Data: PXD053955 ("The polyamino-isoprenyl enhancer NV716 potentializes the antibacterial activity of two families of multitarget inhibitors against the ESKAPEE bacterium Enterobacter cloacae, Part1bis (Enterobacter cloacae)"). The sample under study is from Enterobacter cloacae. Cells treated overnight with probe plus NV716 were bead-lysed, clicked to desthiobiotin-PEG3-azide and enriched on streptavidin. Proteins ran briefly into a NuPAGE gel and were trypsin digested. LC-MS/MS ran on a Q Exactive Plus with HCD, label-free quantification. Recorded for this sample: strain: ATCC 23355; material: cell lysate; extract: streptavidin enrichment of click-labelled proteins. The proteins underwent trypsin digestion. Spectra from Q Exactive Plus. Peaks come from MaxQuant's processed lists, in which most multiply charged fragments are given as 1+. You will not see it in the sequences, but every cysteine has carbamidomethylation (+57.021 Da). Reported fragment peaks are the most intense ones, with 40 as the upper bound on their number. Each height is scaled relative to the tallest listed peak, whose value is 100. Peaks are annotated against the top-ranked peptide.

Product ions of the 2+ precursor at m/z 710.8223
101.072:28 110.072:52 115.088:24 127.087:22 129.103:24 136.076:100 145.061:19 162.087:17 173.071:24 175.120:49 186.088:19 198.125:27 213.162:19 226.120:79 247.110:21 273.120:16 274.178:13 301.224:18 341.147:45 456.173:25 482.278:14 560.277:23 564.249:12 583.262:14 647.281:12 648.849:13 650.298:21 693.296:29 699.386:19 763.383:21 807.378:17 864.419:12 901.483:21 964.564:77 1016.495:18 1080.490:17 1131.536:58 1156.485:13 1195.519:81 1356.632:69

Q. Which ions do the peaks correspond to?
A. 175.120 y(1) +R | 650.298 y(5) | 763.383 y(6) +L | 864.419 y(7) +T | 1080.490 y(9) +DT | 1195.519 y(10) +D | 226.120 b(2) +PQ | 341.147 b(3) +D | 456.173 b(4) +D | 699.386 y(6)-CH4SO | 901.483 y(8)-CH4SO | 1131.536 y(10)-CH4SO | 198.125 a(2) | 101.072 Imm-Q

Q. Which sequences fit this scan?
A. PQDDTTLQM(ox)AER (0.99)